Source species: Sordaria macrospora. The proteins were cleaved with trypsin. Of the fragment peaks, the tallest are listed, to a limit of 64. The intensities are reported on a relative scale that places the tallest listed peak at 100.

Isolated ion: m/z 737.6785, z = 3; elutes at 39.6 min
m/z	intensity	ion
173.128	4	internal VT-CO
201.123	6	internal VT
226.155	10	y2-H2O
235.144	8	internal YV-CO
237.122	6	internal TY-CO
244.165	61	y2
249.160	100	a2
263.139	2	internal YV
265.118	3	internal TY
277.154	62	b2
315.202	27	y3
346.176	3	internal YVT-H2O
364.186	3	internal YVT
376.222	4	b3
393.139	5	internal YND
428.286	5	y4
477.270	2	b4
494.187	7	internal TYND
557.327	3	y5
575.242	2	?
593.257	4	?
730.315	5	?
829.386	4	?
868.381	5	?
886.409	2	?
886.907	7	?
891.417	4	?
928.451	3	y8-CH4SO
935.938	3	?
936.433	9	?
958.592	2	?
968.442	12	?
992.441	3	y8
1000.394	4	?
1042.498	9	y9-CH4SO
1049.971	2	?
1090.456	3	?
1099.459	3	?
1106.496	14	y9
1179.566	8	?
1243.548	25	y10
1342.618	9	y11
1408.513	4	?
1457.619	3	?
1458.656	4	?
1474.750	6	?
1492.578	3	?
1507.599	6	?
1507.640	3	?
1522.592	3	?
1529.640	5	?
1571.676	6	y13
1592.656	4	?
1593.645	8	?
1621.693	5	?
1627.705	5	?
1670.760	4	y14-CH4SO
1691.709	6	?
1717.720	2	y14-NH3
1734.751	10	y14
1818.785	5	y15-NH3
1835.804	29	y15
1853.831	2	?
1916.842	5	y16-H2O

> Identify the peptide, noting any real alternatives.
* LYVTYNDVHNM(ox)C(cam)QEIAPK	confident

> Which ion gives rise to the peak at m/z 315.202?
m/z 315.202: y3, the last 3 residues (APK), charge 1+.